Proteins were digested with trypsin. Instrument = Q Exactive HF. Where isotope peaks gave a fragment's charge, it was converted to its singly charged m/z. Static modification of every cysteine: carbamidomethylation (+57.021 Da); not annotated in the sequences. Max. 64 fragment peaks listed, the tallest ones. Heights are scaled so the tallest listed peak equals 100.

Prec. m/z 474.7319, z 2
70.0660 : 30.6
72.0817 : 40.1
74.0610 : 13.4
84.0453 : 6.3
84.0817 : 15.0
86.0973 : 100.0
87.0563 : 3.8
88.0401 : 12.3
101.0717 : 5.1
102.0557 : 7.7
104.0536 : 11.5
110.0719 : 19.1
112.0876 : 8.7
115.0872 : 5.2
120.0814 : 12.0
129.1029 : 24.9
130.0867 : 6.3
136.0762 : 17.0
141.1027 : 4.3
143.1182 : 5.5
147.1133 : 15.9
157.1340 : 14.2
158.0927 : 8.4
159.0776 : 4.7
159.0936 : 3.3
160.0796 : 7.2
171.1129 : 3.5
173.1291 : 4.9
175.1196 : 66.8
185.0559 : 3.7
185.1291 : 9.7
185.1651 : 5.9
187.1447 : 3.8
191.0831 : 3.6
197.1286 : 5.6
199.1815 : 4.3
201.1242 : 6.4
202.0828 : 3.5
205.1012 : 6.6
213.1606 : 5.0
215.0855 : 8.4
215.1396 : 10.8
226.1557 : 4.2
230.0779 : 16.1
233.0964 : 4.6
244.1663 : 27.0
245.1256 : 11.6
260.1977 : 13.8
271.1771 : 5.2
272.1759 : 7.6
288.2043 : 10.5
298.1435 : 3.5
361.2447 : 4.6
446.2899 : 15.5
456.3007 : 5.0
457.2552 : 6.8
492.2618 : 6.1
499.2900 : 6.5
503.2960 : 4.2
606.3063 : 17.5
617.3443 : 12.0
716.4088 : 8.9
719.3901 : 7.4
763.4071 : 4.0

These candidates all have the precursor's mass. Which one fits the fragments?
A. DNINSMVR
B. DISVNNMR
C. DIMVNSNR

Choice A (DNINSMVR).

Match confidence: 95%
Peaks accounted for:
72.08  imm. V
86.10  imm. L/I
87.06  imm. N
88.04  a1
104.05  imm. M
112.09  imm. R-NH3
158.09  y1-NH3
175.12  y1
202.08  a2
230.08  b2
492.26  y4
606.31  y5
719.39  y6